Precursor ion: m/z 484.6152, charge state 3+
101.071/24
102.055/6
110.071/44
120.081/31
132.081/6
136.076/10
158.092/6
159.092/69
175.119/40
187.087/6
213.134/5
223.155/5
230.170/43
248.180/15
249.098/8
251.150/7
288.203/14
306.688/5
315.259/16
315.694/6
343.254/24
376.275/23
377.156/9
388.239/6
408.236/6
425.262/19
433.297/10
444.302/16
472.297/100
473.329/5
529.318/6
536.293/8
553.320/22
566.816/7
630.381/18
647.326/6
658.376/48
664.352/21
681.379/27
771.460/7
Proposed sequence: (tmt)-IEWIQQHLR (99%)
Chemical formula: C64[13C]4H107N18[15N]O16 | Monoisotopic mass: 1450.8248 Da | Precursor mass error: -0.7 ppm | Protein's organism: Oreochromis niloticus | Neutral mass: 1450.824 Da
Peaks accounted for:
472.30  b2
159.09  Imm-W
658.38  b3
110.07  Imm-H
230.17  cleaved tag
175.12  y1
681.38  y5
101.07  Imm-Q
343.25  b1
553.32  y4
664.35  y5-NH3
425.26  y3
630.38  a3
315.26  a1
444.30  a2
288.20  y2
536.29  y4-NH3
771.46  b4
251.15  internal HL
102.06  Imm-E
158.09  y1-NH3
408.24  y3-NH3
213.13  y3++
223.16  internal HL-CO

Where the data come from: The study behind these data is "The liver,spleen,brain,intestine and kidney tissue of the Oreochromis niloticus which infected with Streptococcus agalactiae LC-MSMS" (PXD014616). The analysed material came from Oreochromis niloticus niloticus. Recorded for this sample: fraction: 10. Protein cleavage by trypsin. Peptides were fragmented with HCD and the spectra were recorded on Q Exactive.